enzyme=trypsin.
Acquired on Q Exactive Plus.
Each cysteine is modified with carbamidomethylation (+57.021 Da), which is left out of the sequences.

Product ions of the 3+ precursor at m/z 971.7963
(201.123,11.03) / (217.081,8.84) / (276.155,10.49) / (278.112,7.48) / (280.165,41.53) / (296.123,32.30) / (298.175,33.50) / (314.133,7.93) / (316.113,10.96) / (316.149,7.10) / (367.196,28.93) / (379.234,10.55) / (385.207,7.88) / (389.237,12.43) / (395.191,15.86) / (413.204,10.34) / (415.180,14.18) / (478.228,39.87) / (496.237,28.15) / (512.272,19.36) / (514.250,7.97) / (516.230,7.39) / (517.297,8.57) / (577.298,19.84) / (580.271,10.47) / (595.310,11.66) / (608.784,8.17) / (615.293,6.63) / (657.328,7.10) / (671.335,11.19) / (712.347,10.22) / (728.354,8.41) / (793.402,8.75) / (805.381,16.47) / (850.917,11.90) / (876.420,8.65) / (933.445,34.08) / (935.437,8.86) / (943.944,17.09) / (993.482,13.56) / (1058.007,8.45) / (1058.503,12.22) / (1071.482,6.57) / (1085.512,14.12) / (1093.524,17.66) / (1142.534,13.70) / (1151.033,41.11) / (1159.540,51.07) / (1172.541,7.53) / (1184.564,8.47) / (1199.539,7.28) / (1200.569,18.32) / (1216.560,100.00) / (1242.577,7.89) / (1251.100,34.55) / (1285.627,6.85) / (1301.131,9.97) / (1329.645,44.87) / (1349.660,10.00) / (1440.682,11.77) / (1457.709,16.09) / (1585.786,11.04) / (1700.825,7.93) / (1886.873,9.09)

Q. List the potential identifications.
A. {"ESPVTVDAEVADDKQLGPEGACQQLEK": 0.99}

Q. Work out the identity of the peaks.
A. 276.155 = y2, 389.237 = y3, 517.297 = y4, 805.381 = y6, 876.420 = y7, 933.445 = y8, 1159.540 = y10, 580.271 = y10++, 1216.560 = y11, 608.784 = y11++, 1329.645 = y12, 1457.709 = y13, 1585.786 = y14, 793.402 = y14++, 1700.825 = y15, 850.917 = y15++, 1886.873 = y17, 943.944 = y17++, 993.482 = y18++, 1058.007 = y19++, 1093.524 = y20++, 1151.033 = y21++, 1200.569 = y22++, 1251.100 = y23++, 217.081 = b2, 314.133 = b3, 413.204 = b4, 514.250 = b5, 728.354 = b7, 1199.539 = y11-NH3, 1440.682 = y13-NH3, 935.437 = y17-NH3++, 1242.577 = y23-NH3++, 296.123 = b3-H2O, 395.191 = b4-H2O, 496.237 = b5-H2O, 595.310 = b6-H2O, 385.207 = a4, 201.123 = internal VT, 280.165 = internal PVT-H2O, 298.175 = internal PVT, 316.113 = internal DAE, 316.149 = internal TVD, 415.180 = internal VDAE, 512.272 = internal PVTVD, 1058.503 = y19++ iso1

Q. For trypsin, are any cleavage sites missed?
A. 1 found, after K14.

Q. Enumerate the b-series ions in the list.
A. b2, b3, b4, b5 and b7.

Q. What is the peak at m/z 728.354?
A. It is b7 at m/z 728.354: the first 7 residues (ESPVTVD), charge 1+.